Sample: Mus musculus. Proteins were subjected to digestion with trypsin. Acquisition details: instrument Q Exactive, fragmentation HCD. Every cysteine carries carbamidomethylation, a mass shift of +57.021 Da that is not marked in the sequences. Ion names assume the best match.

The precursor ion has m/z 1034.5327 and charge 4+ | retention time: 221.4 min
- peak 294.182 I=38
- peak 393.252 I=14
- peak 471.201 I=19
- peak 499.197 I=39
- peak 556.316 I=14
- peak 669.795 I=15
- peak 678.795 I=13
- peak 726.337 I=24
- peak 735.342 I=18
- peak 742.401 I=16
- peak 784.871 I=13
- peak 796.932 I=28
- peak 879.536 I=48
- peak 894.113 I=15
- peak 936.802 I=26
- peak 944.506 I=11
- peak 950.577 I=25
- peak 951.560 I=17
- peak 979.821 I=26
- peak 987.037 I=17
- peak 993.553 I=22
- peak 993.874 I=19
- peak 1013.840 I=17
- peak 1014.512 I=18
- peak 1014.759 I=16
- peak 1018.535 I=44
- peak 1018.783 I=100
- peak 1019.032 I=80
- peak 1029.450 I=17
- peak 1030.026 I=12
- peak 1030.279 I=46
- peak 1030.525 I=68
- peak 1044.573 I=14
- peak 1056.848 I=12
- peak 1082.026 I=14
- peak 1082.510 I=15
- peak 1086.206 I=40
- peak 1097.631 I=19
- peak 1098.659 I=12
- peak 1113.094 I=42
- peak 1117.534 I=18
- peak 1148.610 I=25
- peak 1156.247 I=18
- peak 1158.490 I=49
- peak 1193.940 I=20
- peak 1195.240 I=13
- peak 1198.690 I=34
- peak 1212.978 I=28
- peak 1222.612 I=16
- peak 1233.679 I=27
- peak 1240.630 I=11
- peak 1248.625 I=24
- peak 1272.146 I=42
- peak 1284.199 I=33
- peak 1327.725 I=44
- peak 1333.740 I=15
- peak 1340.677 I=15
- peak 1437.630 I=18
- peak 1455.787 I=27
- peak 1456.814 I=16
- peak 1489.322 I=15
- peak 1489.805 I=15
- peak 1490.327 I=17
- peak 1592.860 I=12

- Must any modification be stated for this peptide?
  Modified: yes (oxidation on M2).

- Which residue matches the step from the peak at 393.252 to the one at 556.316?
  For a gap of 163.064, the match is tyrosine (Y), with residue mass 163.063.

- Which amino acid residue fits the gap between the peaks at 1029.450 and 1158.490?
  Spacing 129.040 -> glutamate (E), residue mass 129.043.

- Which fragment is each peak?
  294.182: y2, 393.252: y3, 556.316: y4, 879.536: y7, 950.577: y8, 1097.631: y9, 1198.690: y10, 1327.725: y11, 1455.787: y12, 1592.860: y13, 796.932: y13(2+), 987.037: y17(2+), 1044.573: y18(2+), 1113.094: y19(2+), 742.401: y19(3+), 1148.610: y20(2+), 1233.679: y22(2+), 1284.199: y23(2+), 1333.740: y24(2+), 1489.322: y27(2+), 1212.978: y33(3+), 499.197: b4, 1029.450: b9, 1158.490: b10, 678.795: b12(2+), 735.342: b13(2+), 784.871: b14(2+), 1082.026: b20(2+), 1117.534: b21(2+), 1222.612: b23(2+), 1272.146: b24(2+), 1340.677: b25(2+), 894.113: b25(3+), 936.802: b26(3+), 979.821: b27(3+), 1086.206: b30(3+), 1156.247: b32(3+), 1193.940: b33(3+), 669.795: b12-18(2+), 726.337: b13-18(2+), 471.201: a4, 1018.535: precursor-64(4+), 1030.026: precursor-18(4+), 1030.279: precursor-17(4+), 1018.783: precursor-64(4+) iso1, 1019.032: precursor-64(4+) iso2, 1030.525: precursor-17(4+) iso1

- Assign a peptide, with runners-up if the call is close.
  {"VM[Oxidation]DHPGNYVEPTIVTGLAHDAPIVHQETFAPILYVFK": "99%"}